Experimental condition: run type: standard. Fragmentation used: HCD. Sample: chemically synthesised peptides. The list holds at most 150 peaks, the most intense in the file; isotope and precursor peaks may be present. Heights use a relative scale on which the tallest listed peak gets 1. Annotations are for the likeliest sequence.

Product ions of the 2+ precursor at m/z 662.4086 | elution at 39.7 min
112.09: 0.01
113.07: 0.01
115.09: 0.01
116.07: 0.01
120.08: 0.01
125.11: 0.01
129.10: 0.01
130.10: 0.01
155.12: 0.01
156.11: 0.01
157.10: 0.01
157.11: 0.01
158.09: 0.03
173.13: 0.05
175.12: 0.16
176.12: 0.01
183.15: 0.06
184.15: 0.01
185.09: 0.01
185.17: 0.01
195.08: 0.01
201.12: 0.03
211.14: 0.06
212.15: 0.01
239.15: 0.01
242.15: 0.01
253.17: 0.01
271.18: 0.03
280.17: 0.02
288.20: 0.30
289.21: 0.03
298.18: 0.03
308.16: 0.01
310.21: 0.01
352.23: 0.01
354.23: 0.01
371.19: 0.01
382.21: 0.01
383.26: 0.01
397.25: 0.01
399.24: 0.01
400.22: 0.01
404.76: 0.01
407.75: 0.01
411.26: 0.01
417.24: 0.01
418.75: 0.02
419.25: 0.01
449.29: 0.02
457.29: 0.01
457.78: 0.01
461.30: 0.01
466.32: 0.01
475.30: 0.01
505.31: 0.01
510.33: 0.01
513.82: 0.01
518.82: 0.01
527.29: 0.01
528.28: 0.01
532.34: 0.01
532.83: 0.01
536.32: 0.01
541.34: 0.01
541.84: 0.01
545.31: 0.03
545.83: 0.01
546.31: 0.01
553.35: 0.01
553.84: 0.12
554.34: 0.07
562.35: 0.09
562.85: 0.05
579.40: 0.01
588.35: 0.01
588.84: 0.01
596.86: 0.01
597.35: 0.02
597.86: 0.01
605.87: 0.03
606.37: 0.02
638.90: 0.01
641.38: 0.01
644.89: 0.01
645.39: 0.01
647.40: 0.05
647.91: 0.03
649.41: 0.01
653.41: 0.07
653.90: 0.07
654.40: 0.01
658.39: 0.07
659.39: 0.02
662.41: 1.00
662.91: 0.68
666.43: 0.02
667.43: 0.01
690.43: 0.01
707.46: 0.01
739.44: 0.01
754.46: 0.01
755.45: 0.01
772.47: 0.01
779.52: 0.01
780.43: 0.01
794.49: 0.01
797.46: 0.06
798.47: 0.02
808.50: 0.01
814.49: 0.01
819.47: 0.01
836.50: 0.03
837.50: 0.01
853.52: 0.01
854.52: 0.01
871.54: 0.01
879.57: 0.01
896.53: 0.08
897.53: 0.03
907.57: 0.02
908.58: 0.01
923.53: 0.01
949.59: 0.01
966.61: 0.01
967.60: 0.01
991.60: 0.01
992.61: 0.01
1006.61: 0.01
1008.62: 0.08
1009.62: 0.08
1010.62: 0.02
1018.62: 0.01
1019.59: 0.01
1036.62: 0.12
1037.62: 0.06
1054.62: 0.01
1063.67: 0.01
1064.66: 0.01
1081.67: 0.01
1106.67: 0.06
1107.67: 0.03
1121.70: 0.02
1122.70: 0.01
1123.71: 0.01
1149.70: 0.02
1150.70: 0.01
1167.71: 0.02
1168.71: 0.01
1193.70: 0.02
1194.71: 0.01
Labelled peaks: 175.12 -> y1 +R; 288.20 -> y2 +L; 417.24 -> y3 +E; 545.31 -> y4 +Q; 658.39 -> y5 +L; 814.49 -> y6 +R; 407.75 -> y6^2+; 457.29 -> y7^2+ +V; 513.82 -> y8^2+ +L; 562.35 -> y9^2+ +P; 605.87 -> y10^2+ +S; 201.12 -> b2 +LS; 298.18 -> b3 +P; 411.26 -> b4 +L; 510.33 -> b5 +V; 666.43 -> b6 +R; 779.52 -> b7 +L; 907.57 -> b8 +Q; 1036.62 -> b9 +E; 1149.70 -> b10 +L; 157.11 -> y1-H2O; 158.09 -> y1-NH3; 271.18 -> y2-NH3; 399.24 -> y3-H2O; 400.22 -> y3-NH3; 527.29 -> y4-H2O; 528.28 -> y4-NH3; 797.46 -> y6-NH3; 896.53 -> y7-NH3; 1009.62 -> y8-NH3; 505.31 -> y8-NH3^2+; 1106.67 -> y9-NH3; 553.35 -> y9-H2O^2+; 553.84 -> y9-NH3^2+; 1193.70 -> y10-NH3; 596.86 -> y10-H2O^2+; 597.35 -> y10-NH3^2+; 280.17 -> b3-H2O; 649.41 -> b6-NH3; 1019.59 -> b9-NH3; 173.13 -> a2; 383.26 -> a4; 1008.62 -> a9; 1121.70 -> a10; 653.41 -> precursor-H2O^2+; 662.41 -> precursor^2+; 157.10 -> SP-CO internal; 183.15 -> PL-CO internal; 185.09 -> SP internal; 211.14 -> PL internal; 242.15 -> LQ internal; 310.21 -> PLV internal; 371.19 -> LQE internal; 397.25 -> SPLV internal; 466.32 -> PLVR internal; 707.46 -> PLVRLQ internal; 112.09 -> immonium R-NH3; 176.12 -> y1 M+1; 184.15 -> PL-CO internal M+1; 212.15 -> PL internal M+1; 289.21 -> y2 M+1; 457.78 -> y7^2+ M+1; 554.34 -> y9-NH3^2+ M+1; 562.85 -> y9^2+ M+1; 597.86 -> y10-NH3^2+ M+1; 606.37 -> y10^2+ M+1; 653.90 -> precursor-H2O^2+ M+1; 654.40 -> precursor-H2O^2+ M+2; 659.39 -> y5 M+1; 662.91 -> precursor^2+ M+1; 667.43 -> b6 M+1; 798.47 -> y6-NH3 M+1; 897.53 -> y7-NH3 M+1; 908.58 -> b8 M+1; 1010.62 -> y8-NH3 M+1; 1037.62 -> b9 M+1; 1107.67 -> y9-NH3 M+1; 1122.70 -> a10 M+1; 1123.71 -> a10 M+2; 1150.70 -> b10 M+1; 1194.71 -> y10-NH3 M+1
Suggested sequence: LSPLVRLQELR
Match confidence: 99%
Other contenders: none in contention
Precursor error: -0.6 ppm | Explained intensity: 88% | Backbone bonds with an ion: 10 of 10 | Neutral mass: 1322.803 Da